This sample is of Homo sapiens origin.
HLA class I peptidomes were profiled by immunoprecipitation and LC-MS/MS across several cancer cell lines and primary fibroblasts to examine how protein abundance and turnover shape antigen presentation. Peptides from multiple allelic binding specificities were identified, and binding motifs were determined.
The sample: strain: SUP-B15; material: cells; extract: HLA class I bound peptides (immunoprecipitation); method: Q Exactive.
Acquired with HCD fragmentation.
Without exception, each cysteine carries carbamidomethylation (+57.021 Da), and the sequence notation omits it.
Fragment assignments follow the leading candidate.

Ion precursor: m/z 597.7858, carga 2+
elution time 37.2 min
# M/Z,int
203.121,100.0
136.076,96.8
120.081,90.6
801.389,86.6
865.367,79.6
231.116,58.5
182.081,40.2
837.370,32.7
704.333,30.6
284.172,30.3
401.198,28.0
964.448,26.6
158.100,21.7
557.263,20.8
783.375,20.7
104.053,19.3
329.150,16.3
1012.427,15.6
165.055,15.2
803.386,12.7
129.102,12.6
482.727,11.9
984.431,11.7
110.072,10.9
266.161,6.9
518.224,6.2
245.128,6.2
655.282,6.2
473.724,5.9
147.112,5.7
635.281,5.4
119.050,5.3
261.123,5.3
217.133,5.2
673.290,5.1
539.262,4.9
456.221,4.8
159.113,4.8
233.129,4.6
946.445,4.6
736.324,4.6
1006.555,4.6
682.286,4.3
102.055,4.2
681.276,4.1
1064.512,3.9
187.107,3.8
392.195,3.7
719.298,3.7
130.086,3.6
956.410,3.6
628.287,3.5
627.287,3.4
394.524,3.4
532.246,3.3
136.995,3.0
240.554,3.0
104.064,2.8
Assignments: immonium M (104.053), immonium H (110.072), immonium F (120.081), y1-H2O (129.102), y1-NH3 (130.086), immonium Y (136.076), y1 (147.112), a2 (203.121), internal PF-CO (217.133), b2 (231.116), internal YP-CO (233.129), internal PF (245.128), internal YP (261.123), y2-H2O (266.161), y2 (284.172), y7-H2O++ (392.195), y7++ (401.198), y4 (456.221), y8-H2O++ (473.724), y8++ (482.727), internal PFTGD (518.224), y5-H2O (539.262), y5 (557.263), internal PFTGDH (655.282), y6 (704.333), y7-H2O (783.375), y7 (801.389), y8-H2O (946.445), y8 (964.448)
Putative IDs:
  MVYPFTGDHK [99%]
Formula: C55H79N13O15S | Calculated monoisotopic mass: 1193.5539 Da | Error: +2.6 ppm | Explained intensity: 69% | Taxon: Homo sapiens | Observed mass: 1193.557 Da | Order not fixed by the main ion series: M1-V2, G7-D8